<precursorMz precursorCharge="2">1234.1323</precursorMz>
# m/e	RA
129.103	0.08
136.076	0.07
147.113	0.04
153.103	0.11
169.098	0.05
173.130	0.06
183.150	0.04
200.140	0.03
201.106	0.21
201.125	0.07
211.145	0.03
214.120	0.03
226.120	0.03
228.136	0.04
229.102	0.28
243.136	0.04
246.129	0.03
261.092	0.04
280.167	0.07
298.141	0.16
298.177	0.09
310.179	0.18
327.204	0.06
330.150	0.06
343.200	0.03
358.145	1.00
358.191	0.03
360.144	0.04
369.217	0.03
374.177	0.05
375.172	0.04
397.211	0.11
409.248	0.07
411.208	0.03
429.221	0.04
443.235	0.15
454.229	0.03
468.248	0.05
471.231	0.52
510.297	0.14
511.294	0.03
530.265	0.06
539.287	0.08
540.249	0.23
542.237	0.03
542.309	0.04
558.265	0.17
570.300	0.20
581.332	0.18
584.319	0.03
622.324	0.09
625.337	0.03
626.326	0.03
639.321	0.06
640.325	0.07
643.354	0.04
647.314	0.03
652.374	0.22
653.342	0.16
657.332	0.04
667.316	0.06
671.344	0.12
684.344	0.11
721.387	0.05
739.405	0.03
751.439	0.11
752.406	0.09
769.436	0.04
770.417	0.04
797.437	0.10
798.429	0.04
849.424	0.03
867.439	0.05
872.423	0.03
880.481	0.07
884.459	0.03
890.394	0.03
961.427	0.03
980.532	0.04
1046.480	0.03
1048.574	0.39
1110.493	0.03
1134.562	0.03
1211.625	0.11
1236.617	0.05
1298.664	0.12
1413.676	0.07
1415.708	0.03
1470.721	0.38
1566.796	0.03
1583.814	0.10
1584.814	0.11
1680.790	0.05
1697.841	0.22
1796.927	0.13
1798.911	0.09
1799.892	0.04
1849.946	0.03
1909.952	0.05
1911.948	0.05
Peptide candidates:
  SLPMEIVNLGDSYPAEVAATVYK	secure
Modifications: none
Elemental formula: C111H175N25O36S
Mass error: +6.0 ppm
Bond coverage: 20 of 22
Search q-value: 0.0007
Organism: Candida albicans
Precursor neutral mass: 2466.250 Da
Cleavage: one end was not made by the enzyme
Peak identities:
- 358.145: int. PME
- 471.231: int. LPME
- 1048.574: y(10)
- 1470.721: y(14)
- 229.102: int. PM
- 540.249: b(5)-H2O
- 652.374: y(6)
- 1697.841: y(16)
- 201.106: int. PM-CO
- 570.300: int. PMEIV
- 310.179: y(2)
- 581.332: y(5)
- 558.265: b(5)
- 298.141: int. PAE
- 653.342: b(6)-H2O
- 510.297: y(4)
- 1796.927: y(17)
- 671.344: b(6)
- 1298.664: y(12)
- 751.439: y(7)
- 397.211: int. PAEV
- 1211.625: y(11)
- 1584.814: y(15)+i
- 684.344: int. PMEIVN
- 1583.814: y(15)
- 752.406: b(7)-H2O
- 298.177: b(3)
- 539.287: int. PAEVAA
- 129.103: y(1)-H2O
- 136.076: immonium Y
- 201.125: b(2)
- 1413.676: y(13)
- 409.248: y(3)
- 280.167: b(3)-H2O
- 880.481: y(8)
- 530.265: a(5)
- 173.130: a(2)
- 327.204: int. IVN
- 169.098: int. PA
- 867.439: b(8)-NH3
- 468.248: int. PAEVA
- 374.177: int. MEI
- 1680.790: y(16)-NH3
- 147.113: y(1)
- 429.221: b(4)
- 261.092: int. ME
- 980.532: b(9)-NH3
- 770.417: b(7)
- 643.354: a(6)
- 183.150: int. LP-CO
- 228.136: int. NL
- 243.136: int. EI
- 411.208: b(4)-H2O
- 849.424: y(16)^2
- 214.120: int. VN
- 200.140: int. NL-CO
- 211.145: int. LP
- 343.200: int. VAAT
- 884.459: b(8)
- 1566.796: y(15)-NH3

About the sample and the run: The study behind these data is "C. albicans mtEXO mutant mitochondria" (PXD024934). The specimen is from Candida albicans. Recorded for this sample: material: isolated mitochondria; extract: FASP trypsin digest. The protein sample was treated with trypsin for digestion. Acquired on LTQ Orbitrap Elite with HCD.